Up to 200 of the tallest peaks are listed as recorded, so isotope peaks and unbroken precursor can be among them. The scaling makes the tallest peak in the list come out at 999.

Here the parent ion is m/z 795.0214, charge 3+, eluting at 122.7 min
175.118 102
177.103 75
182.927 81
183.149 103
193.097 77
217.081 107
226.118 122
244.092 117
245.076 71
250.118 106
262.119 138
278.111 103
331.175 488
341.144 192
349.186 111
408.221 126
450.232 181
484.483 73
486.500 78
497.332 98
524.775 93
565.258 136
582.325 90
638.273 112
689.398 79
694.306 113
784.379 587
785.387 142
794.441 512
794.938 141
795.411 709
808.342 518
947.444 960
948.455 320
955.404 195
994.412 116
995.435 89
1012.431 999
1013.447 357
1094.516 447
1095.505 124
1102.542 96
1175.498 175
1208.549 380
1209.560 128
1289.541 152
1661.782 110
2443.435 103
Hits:
* KPGADLSDYFNYGFNEDTW(+15.99)K	0.75
Precursor neutral mass: 2382.042 Da
Peaks accounted for: int DT 217.081; b5-H2O^2 226.118; int NE 244.092; int ED 245.076; int NY-CO 250.118; int FN 262.119; int NY 278.111; y2-H2O 331.175; int PGAD 341.144; y2 349.186; y3 450.232; y4 565.258; b6 582.325; y5 694.306; b8 784.379; b8 M+1 785.387; y6 808.342; b9 947.444; b9 M+1 948.455; y7 955.404; y8-H2O 994.412; y8 1012.431; b10 1094.516; y9 1175.498; b11 1208.549; b11 M+1 1209.560; y10 1289.541

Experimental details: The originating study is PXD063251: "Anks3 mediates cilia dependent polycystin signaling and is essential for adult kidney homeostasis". Derived from Mus musculus. Conditions of this sample: strain: Pkd1 flox/flox; Pax8rtTA; TetOCre; material: primary kidney cell culture; extract: anti-Anks3 immunoprecipitate, 75 kDa gel band. Protein digestion was performed with trypsin. Recorded on Q Exactive Plus.